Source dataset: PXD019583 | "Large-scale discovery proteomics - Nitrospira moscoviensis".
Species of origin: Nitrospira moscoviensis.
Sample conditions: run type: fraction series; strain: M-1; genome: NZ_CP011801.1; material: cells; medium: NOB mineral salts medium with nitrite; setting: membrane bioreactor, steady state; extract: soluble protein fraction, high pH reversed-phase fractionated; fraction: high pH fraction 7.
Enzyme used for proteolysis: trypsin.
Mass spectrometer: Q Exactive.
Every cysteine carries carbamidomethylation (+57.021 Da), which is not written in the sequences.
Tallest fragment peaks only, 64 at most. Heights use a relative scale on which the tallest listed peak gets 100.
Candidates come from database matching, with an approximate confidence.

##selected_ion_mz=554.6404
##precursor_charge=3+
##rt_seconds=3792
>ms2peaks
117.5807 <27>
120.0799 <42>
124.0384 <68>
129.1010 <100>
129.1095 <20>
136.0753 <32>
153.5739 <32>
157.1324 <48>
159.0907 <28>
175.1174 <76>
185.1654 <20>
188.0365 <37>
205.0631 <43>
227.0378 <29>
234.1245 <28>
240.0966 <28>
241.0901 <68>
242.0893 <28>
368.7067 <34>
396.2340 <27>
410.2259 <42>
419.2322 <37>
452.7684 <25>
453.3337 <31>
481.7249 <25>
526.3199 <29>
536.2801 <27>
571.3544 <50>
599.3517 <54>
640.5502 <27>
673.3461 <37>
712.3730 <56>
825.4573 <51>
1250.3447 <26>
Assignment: RLISEHTLLNFYR
Assignment confidence: 0.90
Modified residues: none
Calculated mass: 1660.9049 Da
Matched intensity: 36%
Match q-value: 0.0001
Species: Nitrospira moscoviensis
Order not shown by the fragments: R1-E5, L9-Y12
Fragment ions: y1+ = 175.1174 | y5+ = 712.3730 | y6+ = 825.4573 | b5+ = 599.3517 | b6++ = 368.7067 | b7++ = 419.2322 | b7-H2O++ = 410.2259 | a5+ = 571.3544 | imm(F) = 120.0799 | imm(Y) = 136.0753